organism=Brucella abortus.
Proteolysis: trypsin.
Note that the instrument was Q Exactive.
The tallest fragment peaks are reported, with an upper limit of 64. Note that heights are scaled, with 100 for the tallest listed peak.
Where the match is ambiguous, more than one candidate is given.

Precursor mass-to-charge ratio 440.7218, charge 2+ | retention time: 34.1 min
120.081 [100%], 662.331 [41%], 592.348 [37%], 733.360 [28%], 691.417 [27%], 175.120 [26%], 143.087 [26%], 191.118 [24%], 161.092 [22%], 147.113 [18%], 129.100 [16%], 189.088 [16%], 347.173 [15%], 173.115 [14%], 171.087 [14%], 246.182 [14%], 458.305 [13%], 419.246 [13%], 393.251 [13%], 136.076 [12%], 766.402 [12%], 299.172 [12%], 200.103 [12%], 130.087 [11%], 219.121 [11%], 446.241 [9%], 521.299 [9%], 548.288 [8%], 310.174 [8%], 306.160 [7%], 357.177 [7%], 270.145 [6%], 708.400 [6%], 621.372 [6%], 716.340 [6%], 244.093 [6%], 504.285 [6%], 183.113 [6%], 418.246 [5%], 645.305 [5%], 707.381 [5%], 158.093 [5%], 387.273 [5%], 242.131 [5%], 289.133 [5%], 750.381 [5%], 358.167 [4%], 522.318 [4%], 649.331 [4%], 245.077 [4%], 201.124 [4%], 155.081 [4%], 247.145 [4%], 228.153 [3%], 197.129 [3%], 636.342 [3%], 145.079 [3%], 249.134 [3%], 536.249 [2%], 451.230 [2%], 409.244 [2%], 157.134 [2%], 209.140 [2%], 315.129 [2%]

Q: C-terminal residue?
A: Arginine, R.

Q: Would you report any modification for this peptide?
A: Modifications to report: none.

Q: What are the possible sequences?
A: FANEIMR (0.99)

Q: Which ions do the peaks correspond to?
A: 120.08 imm F, 662.33 y5, 175.12 y1, 191.12 a2, 419.25 y3, 548.29 y4, 306.16 y2, 357.18 internal-NEI, 716.34 y6-NH3, 645.31 y5-NH3, 158.09 y1-NH3, 289.13 y2-NH3, 315.13 internal-ANE

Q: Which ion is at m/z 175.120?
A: m/z 175.120 is y1: the last residue (R), charge 1+.

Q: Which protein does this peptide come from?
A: Transcriptional regulator, AsnC family (BruAb2_0459, Q578Q2), residues 86 to 92.

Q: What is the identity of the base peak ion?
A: That peak, m/z 120.081, is imm F: the immonium ion of phenylalanine.

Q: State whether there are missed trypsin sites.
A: Zero.